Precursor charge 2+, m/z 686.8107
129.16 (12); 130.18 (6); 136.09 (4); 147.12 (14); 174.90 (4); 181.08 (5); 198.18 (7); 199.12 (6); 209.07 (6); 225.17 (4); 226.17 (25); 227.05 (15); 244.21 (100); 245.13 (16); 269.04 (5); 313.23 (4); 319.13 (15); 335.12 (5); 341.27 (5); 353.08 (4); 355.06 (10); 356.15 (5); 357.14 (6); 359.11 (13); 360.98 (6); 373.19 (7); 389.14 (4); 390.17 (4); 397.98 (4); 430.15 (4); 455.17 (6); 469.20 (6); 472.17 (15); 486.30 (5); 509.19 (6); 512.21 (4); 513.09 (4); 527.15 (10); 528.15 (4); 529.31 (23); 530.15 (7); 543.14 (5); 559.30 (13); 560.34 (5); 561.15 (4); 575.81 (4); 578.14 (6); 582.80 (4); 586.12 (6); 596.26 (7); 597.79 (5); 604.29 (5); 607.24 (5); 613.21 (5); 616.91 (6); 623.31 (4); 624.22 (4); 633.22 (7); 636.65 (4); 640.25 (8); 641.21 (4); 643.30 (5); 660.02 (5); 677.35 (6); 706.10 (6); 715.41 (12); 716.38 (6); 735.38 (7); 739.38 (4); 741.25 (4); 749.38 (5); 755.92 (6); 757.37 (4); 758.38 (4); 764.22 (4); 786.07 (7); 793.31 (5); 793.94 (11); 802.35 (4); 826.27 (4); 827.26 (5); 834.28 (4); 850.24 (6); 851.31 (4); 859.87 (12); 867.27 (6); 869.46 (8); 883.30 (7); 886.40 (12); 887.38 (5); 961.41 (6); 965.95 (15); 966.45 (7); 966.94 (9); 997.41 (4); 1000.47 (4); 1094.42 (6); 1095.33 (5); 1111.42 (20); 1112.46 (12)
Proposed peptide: QDENGNWGIDPK
Match probability: 0.99
Formula: C58H85N17O22; Bonds covered: 8 of 11; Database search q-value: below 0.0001; Protein: Protein splicing site (Tery_0425, Q119D9); Taxon: Trichodesmium erythraeum; Measured neutral mass: 1371.607 Da; Residues whose order the peaks leave open: Q1-E3, G5-N6
Peak labels: y2+ 244.21, y2-H2O+ or b2-H2O+ 226.17, y5+ 529.31, b10-H2O+ 1111.42, y4+ 472.17, y1+ 147.12, y3+ 359.11, y1-H2O+ 129.16, y6+ 715.41, y8+ 886.40, b5-NH3+ 527.15, b3-H2O+ 355.06, b6-H2O+ 640.25, y8-NH3+ 869.46, y5+ iso1 530.15, b3+ 373.19, b8-H2O+ 883.30, b4-H2O+ 469.20, y6+ iso1 716.38, b7-NH3+ 827.26, y8+ iso1 887.38, y9+ 1000.47, b9-NH3+ 997.41, b7-H2O+ 826.27, b5-NH3+ iso1 528.15

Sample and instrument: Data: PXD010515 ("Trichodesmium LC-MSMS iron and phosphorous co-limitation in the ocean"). The sample was obtained from Trichodesmium erythraeum IMS101. Sample conditions: strain: IMS101. The peptides result from digestion with trypsin. Spectrometer: Orbitrap Fusion. Fragment m/z values are accurate only to about 0.5.